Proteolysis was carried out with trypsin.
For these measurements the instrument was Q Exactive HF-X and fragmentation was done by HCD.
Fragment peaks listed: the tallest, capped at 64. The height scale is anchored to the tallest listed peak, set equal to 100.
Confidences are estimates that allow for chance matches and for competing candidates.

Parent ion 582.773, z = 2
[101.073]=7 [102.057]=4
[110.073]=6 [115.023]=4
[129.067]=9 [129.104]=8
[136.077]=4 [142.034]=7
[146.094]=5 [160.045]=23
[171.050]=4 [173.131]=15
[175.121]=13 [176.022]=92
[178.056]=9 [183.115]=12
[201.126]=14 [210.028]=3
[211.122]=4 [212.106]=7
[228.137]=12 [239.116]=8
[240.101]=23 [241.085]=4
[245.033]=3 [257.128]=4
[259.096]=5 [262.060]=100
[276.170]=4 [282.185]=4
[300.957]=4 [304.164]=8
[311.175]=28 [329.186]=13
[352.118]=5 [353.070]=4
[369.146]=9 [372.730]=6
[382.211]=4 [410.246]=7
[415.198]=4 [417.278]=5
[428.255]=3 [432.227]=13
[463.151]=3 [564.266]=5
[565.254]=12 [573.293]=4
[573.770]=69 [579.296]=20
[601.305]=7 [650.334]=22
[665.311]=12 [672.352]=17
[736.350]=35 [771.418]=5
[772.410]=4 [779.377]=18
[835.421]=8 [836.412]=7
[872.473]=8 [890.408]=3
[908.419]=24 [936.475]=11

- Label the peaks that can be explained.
  101.073: a1
102.057: immonium E
175.121: y1
239.116: b2-H2O
240.101: b2-NH3
257.128: b2
304.164: y2
369.146: b3-NH3
415.198: y3-NH3
432.227: y3
573.770: parent-H2O^2
579.296: y4
650.334: y5
779.377: y6
890.408: y7-H2O
908.419: y7

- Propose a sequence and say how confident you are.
  QQEEAFQER
Certainty: 99%
Other possibilities: none
Further peaks fit a co-eluting peptide: GAVTVATNM[Oxidation]AGR [z=2] - b2 129.067, b3 228.137, b4 329.186, b5 428.255, y5 564.266, y6 665.311, y7 736.350, y8 835.421, y9 936.475